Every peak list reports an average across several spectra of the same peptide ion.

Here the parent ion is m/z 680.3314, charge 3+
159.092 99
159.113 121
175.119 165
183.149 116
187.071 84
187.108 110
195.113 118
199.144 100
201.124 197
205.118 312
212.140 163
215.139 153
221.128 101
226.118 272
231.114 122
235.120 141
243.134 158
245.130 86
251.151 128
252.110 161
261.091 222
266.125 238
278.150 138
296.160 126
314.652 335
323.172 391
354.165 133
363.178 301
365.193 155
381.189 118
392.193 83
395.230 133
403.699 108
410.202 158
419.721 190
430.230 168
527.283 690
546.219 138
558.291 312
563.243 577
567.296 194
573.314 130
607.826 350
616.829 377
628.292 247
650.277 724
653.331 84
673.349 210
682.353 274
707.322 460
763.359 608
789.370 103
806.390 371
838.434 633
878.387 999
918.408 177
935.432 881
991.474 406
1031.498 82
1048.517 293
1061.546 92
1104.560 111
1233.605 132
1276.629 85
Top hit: NHLNGNGVEIIDISPMGCR
P(correct): 99%
PTMs: none; Theoretical neutral mass: 2037.9724 Da; Bonds covered: 10 of 18; Protein: S-ribosylhomocysteine lyase (luxS, P45578); Position in protein: 66-84; Stretches of unproven order: N1-H2, N4-G7, I13-S14, P15-C18
Peak annotations:
175.119,y1
563.243,y5
763.359,y7
878.387,y8
991.474,y9
1104.560,y10
1233.605,y11
252.110,b2
365.193,b3
707.322,b7
354.165,b7++
806.390,b8
403.699,b8++
935.432,b9
1048.517,b10
1276.629,b12
546.219,y5-NH3
231.114,b4-H2O++
789.370,b8-NH3
918.408,b9-NH3
1031.498,b10-NH3
201.124,IS internal
215.139,EI-CO internal
243.134,EI internal
251.151,HL internal

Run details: Sample source (organism): Escherichia coli. Fragmented using HCD.